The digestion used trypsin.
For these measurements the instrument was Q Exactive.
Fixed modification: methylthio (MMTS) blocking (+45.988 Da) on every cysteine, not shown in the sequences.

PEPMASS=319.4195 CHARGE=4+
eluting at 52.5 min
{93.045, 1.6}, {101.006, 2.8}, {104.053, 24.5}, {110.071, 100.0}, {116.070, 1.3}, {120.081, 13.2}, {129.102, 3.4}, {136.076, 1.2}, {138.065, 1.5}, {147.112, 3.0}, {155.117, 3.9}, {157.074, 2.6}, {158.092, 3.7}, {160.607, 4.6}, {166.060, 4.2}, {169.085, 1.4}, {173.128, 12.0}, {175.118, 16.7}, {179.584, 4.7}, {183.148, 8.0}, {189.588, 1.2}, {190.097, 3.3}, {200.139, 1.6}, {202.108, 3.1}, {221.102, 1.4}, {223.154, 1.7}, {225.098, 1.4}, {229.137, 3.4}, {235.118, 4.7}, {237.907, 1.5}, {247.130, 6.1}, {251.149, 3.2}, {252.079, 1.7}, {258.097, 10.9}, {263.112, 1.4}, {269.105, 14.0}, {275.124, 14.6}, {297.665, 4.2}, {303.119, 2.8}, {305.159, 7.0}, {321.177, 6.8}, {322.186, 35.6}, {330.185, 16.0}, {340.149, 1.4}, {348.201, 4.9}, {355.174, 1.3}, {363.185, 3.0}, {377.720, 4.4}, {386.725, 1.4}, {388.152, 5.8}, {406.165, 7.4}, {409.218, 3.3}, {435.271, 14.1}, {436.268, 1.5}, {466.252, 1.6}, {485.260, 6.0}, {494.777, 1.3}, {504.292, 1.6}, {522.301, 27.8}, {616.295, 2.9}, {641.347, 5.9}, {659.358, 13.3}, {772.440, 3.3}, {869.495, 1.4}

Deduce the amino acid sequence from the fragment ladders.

Given a precursor m/z of 319.4195 and a charge of 4+, the neutral mass equals 1273.649 Da.

y series (read from the C-terminus; start 19.018, water plus a proton):
y1 175.118: +156.100 = R
y2 322.186: +147.068 = F
y3 435.271: +113.085 = L/I
y4 522.301: +87.030 = S
y5 659.358: +137.057 = H
y6 772.440: +113.082 = L/I
y7 869.495: +97.055 = P
Gap between the last y ion and the whole peptide (MH+): 405.16 = a stretch that the mass alone does not identify

b series (read from the N-terminus; start 1.007, a proton):
b2 269.105: +268.098 = perhaps H + M (order unknown)
b3 406.165: +137.060 = H
b5 616.295: +210.130 = perhaps L/I + P (order unknown)

From these steps alone: [268.098]HPLHSLFR. L = Leu or Ile.

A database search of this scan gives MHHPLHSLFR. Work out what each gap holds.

268.098 = MH (calculated 268.099)
The peptide's calculated mass is 1273.650 Da.

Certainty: 99%
Fragment assignments: 104.053 imm(M); 110.071 imm(H); 120.081 imm(F); 158.092 y1-NH3; 175.118 y1; 223.154 int LH-CO; 225.098 int HS; 235.118 int HP; 247.130 int HH-CO; 251.149 int LH; 269.105 b2; 275.124 int HH; 305.159 y2-NH3; 321.177 y5-H2O^2; 322.186 y2; 330.185 y5^2; 348.201 int HPL; 377.720 y6-H2O^2; 386.725 y6^2; 388.152 b3-H2O; 406.165 b3; 435.271 y3; 485.260 int HHPL; 494.777 y8-H2O^2; 504.292 y4-H2O; 522.301 y4; 616.295 b5; 641.347 y5-H2O; 659.358 y5; 772.440 y6; 869.495 y7